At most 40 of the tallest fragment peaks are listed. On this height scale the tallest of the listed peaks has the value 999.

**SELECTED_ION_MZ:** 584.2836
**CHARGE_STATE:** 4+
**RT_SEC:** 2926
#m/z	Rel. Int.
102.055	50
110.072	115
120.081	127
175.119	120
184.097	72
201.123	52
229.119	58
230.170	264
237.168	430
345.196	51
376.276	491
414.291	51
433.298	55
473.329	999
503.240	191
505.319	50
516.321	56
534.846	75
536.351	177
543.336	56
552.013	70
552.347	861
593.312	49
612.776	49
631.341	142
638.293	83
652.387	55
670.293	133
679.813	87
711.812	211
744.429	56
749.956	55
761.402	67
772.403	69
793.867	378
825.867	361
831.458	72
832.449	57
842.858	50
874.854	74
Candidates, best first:
#1 [TMT6plex]-DAEM[Oxidation]DRNFDT[Phospho]LDLPK[TMT6plex] - confident
Modifications: a TMT 6/10/11-plex tag on the N-terminus, oxidation on M4, phosphorylation on T10 and a TMT 6/10/11-plex tag on K15 | Calculated monoisotopic mass: 2333.1016 Da | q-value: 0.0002 | Species: Mus musculus | Residues the ladder does not order: A2-F8, T10-D12
Explained peaks: y1 376.276, y2 473.329, y2(2+) 237.168, b1 345.196, b8(2+) 612.776, b9(2+) 670.293, b12(2+) 874.854, b10-H3PO4(2+) 711.812, b12-H3PO4(2+) 825.867, int. LD-CO 201.123, int. LD 229.119, immonium E 102.055, immonium F 120.081, intact tag 230.170

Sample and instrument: This one is from Mus musculus. The study maps protein phosphorylation in mouse liver at day 5 after partial hepatectomy, the termination phase of liver regeneration. It compares this with control liver. Samples were TMT-labelled and pooled, fractionated by high-pH reverse-phase chromatography, and phosphopeptides were enriched before LC-MS/MS. Conditions of this sample: material: liver; extract: phosphopeptides (IMAC enrichment). The protease here was trypsin. Fragmentation: HCD; instrument: Q Exactive Plus.